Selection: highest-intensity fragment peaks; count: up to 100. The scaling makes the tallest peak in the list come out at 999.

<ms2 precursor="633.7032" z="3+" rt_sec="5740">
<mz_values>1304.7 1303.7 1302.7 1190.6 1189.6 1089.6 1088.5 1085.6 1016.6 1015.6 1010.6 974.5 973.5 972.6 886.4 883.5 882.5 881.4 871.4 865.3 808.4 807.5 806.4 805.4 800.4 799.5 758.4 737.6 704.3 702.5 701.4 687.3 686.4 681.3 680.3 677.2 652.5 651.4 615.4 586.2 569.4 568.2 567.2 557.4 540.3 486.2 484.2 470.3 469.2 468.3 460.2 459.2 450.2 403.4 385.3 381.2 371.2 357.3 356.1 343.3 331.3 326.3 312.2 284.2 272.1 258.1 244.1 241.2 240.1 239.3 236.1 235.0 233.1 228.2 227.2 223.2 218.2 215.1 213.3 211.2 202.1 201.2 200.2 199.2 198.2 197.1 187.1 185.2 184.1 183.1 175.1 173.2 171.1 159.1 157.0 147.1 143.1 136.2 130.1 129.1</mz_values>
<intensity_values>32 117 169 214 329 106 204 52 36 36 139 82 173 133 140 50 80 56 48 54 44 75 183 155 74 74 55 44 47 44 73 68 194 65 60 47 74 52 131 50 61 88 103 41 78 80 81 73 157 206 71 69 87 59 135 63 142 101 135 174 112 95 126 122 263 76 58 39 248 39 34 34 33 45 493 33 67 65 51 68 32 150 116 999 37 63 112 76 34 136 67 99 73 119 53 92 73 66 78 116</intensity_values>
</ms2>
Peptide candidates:
1. ILVTGIITDSSIAFHIAK [confident]
PTMs: none
Formula: C88H147N21O25
Calculated monoisotopic mass: 1898.0877 Da
Mass error: +0.0 ppm
Backbone bonds with an ion: 15 of 17
From protein: Enoyl-[acyl-carrier-protein] reductase [NADH] (inhA, P42829)
Residues: 10-27
Taxon: Mycolicibacterium smegmatis
Precursor neutral mass: 1898.088 Da
Ions assigned: 129.1 y1-H2O+, 147.1 y1+, 199.2 a2+, 201.2 y2-NH3+, 218.2 y2+, 227.2 b2+, 326.3 b3+, 331.3 y3+, 450.2 y4-H2O+, 468.3 y4+, 484.2 b5+, 615.4 y5+, 686.4 y6+, 687.3 y6+ iso1, 799.5 y7+, 886.4 y8+, 973.5 y9+, 974.5 y9+ iso1, 1088.5 y10+, 1089.6 y10+ iso1, 1189.6 y11+, 1190.6 y11+ iso1, 1302.7 y12+, 1303.7 y12+ iso1

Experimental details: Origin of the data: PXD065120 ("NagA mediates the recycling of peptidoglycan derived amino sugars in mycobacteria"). The origin of the sample is Mycolicibacterium smegmatis. Recorded for this sample: material: whole cells; medium: Middlebrook 7H9; time: mid-exponential phase (OD600 0.8); genotype: wild type. The protease used was trypsin. Mass spectrometer: Orbitrap Fusion. MS2 resolution: low (0.5 m/z tolerance).